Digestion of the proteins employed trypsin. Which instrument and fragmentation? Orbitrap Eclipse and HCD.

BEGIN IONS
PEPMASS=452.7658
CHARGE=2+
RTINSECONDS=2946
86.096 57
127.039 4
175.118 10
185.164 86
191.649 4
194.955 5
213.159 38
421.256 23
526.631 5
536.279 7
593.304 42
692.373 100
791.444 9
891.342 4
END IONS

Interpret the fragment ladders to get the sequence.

From precursor m/z 452.7658 and charge 2+, the neutral mass comes to 903.517 Da.

The y ions, taken from the C-terminus, build up from water plus a proton (19.018):
y1 175.118: +156.100 = R
y3 421.256: +246.138 = tentatively F + V, order unknown
y4 536.279: +115.023 = D
y5 593.304: +57.025 = G
y6 692.373: +99.069 = V
y7 791.444: +99.071 = V
Step from the final y ion to the whole peptide (MH+): 113.08 = L/I

Sequence with mass gaps: LVVGD[246.138]R. L stands for leucine or isoleucine, which have the same mass.

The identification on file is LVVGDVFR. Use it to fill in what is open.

246.138 = VF (calculated 246.137)
Calculated mass 903.518 Da; observed 903.517 Da.

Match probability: 0.99
Labelled peaks: 86.10 is immonium L/I; 175.12 is y(1); 185.16 is a(2); 213.16 is b(2); 421.26 is y(3); 536.28 is y(4); 593.30 is y(5); 692.37 is y(6); 791.44 is y(7)